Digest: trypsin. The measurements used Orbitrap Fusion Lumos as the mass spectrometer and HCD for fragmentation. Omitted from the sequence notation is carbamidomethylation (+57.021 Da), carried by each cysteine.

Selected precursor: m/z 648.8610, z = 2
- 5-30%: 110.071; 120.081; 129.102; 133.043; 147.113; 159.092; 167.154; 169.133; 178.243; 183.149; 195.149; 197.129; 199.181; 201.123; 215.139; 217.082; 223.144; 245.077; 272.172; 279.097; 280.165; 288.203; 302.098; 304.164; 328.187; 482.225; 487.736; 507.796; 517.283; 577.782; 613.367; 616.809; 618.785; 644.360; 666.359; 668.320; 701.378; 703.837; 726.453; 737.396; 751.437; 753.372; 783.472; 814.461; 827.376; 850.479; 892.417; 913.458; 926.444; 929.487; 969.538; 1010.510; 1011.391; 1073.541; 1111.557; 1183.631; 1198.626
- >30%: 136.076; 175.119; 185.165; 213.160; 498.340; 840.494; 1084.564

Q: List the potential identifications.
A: IVN[+0.9840]EGGIDPLLR (confidence 0.99)

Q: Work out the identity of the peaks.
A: 175.12 -> y1, 185.17 -> a2, 195.15 -> b2-18, 213.16 -> b2, 217.08 -> internal N[+0.9840]E-28, 245.08 -> internal N[+0.9840]E, 288.20 -> y2, 302.10 -> internal N[+0.9840]EG, 328.19 -> b3, 498.34 -> y4, 613.37 -> y5, 726.45 -> y6, 783.47 -> y7, 840.49 -> y8, 969.54 -> y9, 1084.56 -> y10, 1183.63 -> y11

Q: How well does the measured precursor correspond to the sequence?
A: Calculated m/z: 648.8615; error: -0.8 ppm.

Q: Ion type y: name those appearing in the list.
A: y1, y2, y4, y5, y6, y7, y8, y9, y10 and y11.